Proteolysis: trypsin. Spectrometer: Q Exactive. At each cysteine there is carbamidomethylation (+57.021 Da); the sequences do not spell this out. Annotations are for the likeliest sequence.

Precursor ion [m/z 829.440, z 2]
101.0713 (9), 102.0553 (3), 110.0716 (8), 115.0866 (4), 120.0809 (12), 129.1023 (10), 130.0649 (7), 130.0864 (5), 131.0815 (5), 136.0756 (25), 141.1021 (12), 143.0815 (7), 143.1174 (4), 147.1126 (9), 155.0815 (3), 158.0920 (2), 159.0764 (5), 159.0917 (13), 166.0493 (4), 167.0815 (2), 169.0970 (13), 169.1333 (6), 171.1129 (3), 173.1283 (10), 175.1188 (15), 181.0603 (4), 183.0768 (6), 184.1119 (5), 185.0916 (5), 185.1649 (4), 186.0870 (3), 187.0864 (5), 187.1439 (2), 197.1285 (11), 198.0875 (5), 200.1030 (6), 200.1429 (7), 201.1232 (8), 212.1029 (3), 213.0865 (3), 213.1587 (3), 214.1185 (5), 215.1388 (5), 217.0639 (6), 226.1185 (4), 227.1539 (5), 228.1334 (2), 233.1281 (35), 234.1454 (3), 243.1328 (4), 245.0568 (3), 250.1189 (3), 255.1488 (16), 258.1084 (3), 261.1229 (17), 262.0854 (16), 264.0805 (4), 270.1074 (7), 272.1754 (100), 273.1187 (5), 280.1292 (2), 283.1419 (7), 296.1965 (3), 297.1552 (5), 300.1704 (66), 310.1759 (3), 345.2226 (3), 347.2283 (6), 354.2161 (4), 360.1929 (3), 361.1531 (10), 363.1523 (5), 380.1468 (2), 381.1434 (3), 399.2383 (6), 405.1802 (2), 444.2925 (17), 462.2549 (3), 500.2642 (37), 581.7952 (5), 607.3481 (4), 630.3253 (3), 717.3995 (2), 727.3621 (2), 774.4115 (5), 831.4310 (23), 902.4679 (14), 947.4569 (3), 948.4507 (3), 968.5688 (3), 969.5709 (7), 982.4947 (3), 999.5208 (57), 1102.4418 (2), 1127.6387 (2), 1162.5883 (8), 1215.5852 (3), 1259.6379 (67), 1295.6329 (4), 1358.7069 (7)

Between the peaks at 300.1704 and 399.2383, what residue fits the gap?
A gap of 99.0679 fits valine (V), residue mass 99.0684.

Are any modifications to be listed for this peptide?
No, none.

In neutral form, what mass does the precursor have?
First m/z − 1.00728, then × 2: 1656.865 Da.

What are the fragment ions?
131.08 is internal GT-CO; 136.08 is imm Y; 141.10 is internal PA-CO; 143.12 is internal VA-CO; 158.09 is y1-NH3; 159.08 is internal GT; 159.09 is imm W; 169.10 is internal PA; 169.13 is internal VP-CO; 171.11 is internal VA; 175.12 is y1; 185.16 is internal IV-CO; 186.09 is internal AGG; 197.13 is internal VP; 213.16 is internal IV; 226.12 is internal PAG; 233.13 is internal PY-CO; 261.12 is internal PY; 272.18 is a2; 273.12 is internal GGGT; 283.14 is internal PAGG; 300.17 is b2; 345.22 is y3; 360.19 is internal VPY; 399.24 is b3; 444.29 is y4; 500.26 is y11^2; 581.80 is y12^2; 630.33 is y13^2; 774.41 is y8; 831.43 is y9; 902.47 is y10; 982.49 is y11-NH3; 999.52 is y11; 1162.59 is y12; 1259.64 is y13; 1295.63 is b13-H2O; 1358.71 is y14

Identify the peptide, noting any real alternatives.
WIVPYPAGGGTDVVAR
Assignment confidence: high, 99%

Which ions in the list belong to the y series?
y1, y3, y4, y8, y9, y10, y11, y12, y13 and y14.

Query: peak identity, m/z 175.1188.
That peak, m/z 175.1188, is y1: the last residue (R), charge 1+.

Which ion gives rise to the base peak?
The peak at m/z 272.1754 is assigned to a2, which represents the first 2 residues (WI), charge 1+, minus CO.

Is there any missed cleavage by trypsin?
The peptide contains none.